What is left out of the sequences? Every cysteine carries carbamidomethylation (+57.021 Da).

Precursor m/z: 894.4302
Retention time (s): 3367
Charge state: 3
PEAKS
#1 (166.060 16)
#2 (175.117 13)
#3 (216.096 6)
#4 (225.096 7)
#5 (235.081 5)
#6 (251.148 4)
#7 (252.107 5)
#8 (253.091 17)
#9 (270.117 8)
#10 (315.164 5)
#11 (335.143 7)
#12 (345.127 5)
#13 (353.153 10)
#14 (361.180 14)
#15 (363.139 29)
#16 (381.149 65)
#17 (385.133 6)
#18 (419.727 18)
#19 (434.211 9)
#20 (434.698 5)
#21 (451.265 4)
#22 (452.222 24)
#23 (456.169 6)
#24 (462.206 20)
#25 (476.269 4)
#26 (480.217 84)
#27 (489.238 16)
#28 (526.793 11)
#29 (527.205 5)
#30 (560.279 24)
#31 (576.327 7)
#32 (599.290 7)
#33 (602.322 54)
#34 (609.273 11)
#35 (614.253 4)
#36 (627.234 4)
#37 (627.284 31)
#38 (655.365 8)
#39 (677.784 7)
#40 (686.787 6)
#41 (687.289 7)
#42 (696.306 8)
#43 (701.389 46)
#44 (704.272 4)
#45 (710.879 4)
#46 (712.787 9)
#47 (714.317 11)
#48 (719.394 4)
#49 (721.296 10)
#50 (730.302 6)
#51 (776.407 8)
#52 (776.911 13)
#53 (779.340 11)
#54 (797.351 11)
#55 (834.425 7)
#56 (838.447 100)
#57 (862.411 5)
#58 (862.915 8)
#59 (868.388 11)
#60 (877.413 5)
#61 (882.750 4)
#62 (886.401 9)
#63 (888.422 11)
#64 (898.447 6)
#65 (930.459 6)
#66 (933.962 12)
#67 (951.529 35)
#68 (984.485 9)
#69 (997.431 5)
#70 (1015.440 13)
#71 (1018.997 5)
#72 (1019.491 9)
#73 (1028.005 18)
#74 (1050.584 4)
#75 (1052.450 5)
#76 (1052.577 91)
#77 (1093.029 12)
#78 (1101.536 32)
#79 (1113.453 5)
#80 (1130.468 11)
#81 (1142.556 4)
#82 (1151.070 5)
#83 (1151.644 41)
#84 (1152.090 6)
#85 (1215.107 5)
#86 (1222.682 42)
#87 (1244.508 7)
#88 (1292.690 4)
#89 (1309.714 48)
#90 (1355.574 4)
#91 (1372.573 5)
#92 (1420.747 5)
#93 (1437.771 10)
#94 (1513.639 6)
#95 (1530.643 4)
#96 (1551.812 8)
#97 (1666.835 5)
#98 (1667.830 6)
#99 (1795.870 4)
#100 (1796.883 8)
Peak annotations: y1 175.12; y3 361.18; y4 489.24; y5 602.32; y6 701.39; y7 838.45; y7++ 419.73; y8 951.53; y8++ 476.27; y9 1052.58; y9++ 526.79; y10 1151.64; y10++ 576.33; y11 1222.68; y12 1309.71; y12++ 655.37; y13 1437.77; y13++ 719.39; y14 1551.81; y14++ 776.41; y15 1666.84; y16 1795.87; y16++ 898.45; y17++ 933.96; y18++ 984.49; y19++ 1028.01; y20++ 1101.54; y21++ 1151.07; y22++ 1215.11; b1 166.06; b2 253.09; b3 381.15; b4 480.22; b5 627.28; b6 714.32; b8 886.40; b9 1015.44; b10 1130.47; b11 1244.51; b12 1372.57; b12++ 686.79; b13++ 730.30; b14 1530.64; y12-NH3 1292.69; y13-NH3 1420.75; y13-NH3++ 710.88; y19-H2O++ 1019.00; y19-NH3++ 1019.49; y20-NH3++ 1093.03; y21-NH3++ 1142.56; b2-H2O 235.08; b3-H2O 363.14; b4-H2O 462.21; b5-H2O 609.27; b6-H2O 696.31; b7-H2O 797.35; b8-H2O 868.39; b8-H2O++ 434.70; b9-H2O 997.43; b12-H2O++ 677.78; b13-H2O++ 721.30; a2 225.10; a3 353.15; a4 452.22; a5 599.29; parent-H2O+++ 888.42; int. SQ 216.10; int. IH 251.15; int. SQV 315.16; int. VTIH 451.27; b12++ isotope 687.29; y14++ isotope 776.91; y15 isotope 1667.83; y16 isotope 1796.88
Assignment: (fo)-HSQVFSTAEDNQSAVTIHVLQGER [75%] or HS(fo)QVFSTAEDNQSAVTIHVLQGER [10%]
Too few site-determining ions to place the modification firmly.
Precursor neutral mass: 2680.269 Da

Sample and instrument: For digestion, trypsin was used. Run on Orbitrap Fusion Lumos, fragmented with HCD.